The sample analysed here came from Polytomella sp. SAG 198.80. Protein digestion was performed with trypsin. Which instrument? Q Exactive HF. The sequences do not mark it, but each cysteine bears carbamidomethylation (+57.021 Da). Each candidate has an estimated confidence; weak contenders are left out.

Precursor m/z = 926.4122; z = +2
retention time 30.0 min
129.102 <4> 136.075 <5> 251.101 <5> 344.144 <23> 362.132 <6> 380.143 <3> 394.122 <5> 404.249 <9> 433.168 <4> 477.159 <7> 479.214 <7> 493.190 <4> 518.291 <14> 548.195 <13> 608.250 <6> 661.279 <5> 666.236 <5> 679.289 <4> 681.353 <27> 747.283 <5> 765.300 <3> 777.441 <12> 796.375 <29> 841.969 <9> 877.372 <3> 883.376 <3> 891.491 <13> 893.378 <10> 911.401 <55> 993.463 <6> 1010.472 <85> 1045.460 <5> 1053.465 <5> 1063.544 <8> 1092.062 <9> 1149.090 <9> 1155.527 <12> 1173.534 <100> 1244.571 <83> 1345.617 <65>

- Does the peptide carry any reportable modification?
  No modification to report.

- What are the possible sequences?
  - LDDYTAYVDDYNTGVK | 99%

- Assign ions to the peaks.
  y4 404.25
y5 518.29
y6 681.35
y7 796.38
y8 911.40
y9 1010.47
y10 1173.53
y11 1244.57
y12 1345.62
b3 344.14
b5 608.25
b6 679.29
y1-H2O 129.10
y10-H2O 1155.53
b6-H2O 661.28
int(DYT-H2O) 362.13
int(DYT) 380.14
int(DDY) 394.12
int(YVDD) 493.19
imm(Y) 136.08

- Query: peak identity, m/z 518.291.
  Identity of m/z 518.291: y5 - the last 5 residues (NTGVK), charge 1+.

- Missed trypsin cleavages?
  No site was missed.

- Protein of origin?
  Uncharacterized protein (PPAR00522_LOCUS10673, A0A7S0UX02, Polytomella parva), residues 187 to 202.